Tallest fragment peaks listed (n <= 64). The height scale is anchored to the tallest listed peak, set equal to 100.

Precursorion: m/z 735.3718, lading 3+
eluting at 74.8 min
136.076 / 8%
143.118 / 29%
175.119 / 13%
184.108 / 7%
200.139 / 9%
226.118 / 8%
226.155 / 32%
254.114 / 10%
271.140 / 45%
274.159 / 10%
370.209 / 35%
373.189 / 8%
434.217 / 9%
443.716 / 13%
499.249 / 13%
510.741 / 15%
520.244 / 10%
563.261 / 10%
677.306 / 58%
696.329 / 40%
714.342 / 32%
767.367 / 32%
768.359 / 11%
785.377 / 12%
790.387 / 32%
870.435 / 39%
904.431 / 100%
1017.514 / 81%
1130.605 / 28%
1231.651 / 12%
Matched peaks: 175.119 y1 +R, 434.217 y3 +C(+57.02)V, 563.261 y4 +E, 677.306 y5 +N, 790.387 y6 +I, 904.431 y7 +N, 1017.514 y8 +L, 1130.605 y9 +I, 1231.651 y10 +T, 271.140 b2 +(+57.02)-VN, 370.209 b3 +V, 499.249 b4 +E, 714.342 b6 +NT, 785.377 b7 +A, 443.716 y7-H2O^2, 254.114 b2-NH3, 696.329 b6-H2O, 767.367 b7-H2O, 768.359 b7-NH3
Candidate: (+57.02)-VNVENTATSTILNINEC(+57.02)VR [likely, 70%]

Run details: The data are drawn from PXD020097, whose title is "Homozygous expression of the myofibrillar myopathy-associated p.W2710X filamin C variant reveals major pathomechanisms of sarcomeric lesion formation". Species sampled: Mus musculus. The sample: material: soleus muscle fiber sarcoplasm, laser-microdissected; extract: tryptic digest. Proteolysis was carried out with trypsin. Run on Q Exactive.